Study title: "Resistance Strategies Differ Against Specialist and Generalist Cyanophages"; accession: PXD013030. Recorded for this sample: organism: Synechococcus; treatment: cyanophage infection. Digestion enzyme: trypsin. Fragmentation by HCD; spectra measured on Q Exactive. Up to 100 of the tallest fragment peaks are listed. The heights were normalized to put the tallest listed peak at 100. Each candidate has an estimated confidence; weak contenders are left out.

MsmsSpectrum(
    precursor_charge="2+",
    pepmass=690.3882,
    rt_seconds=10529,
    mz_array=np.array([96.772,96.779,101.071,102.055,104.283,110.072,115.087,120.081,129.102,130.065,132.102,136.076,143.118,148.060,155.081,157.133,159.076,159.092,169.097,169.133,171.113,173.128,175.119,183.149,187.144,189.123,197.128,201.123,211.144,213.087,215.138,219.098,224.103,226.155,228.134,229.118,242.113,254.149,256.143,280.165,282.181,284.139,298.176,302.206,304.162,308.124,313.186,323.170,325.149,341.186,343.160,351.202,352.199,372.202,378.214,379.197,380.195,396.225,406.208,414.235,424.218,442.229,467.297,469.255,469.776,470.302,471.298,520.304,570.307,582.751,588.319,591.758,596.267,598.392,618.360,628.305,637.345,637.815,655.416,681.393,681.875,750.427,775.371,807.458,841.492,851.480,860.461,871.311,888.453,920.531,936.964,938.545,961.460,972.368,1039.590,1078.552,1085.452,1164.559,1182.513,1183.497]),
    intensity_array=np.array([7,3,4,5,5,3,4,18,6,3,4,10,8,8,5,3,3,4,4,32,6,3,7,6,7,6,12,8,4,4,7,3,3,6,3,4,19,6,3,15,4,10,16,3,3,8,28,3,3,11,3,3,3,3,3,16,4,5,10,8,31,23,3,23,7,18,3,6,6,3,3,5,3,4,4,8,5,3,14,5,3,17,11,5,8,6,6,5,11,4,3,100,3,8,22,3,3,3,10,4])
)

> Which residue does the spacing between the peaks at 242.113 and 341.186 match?
Observed difference: 99.073. Matching residue: valine (V). Residue mass: 99.068.

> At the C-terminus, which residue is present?
Leucine or isoleucine (L/I).

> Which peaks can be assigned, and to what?
132.102: y(1)
159.092: Imm-W
171.113: y(2)-H2O
189.123: y(2)
224.103: b(3)-H2O
242.113: b(3)
254.149: GPV internal
280.165: PVT-H2O internal
282.181: PAL internal
298.176: PVT internal
302.206: y(3)
313.186: a(4)
323.170: b(4)-H2O
341.186: b(4)
372.202: WGK internal
414.235: a(5)
424.218: b(5)-H2O
442.229: b(5)
469.255: PWGK internal
469.776: y(9)²⁺
470.302: y(5)
520.304: y(10)²⁺
598.392: y(6)
618.360: y(12)²⁺
637.345: PWGKPA internal
655.416: y(7)
681.875: precursor-NH3²⁺
841.492: y(8)
938.545: y(9)
1039.590: y(10)

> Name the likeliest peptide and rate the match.
SGPVTPWGKPALGL (near certain)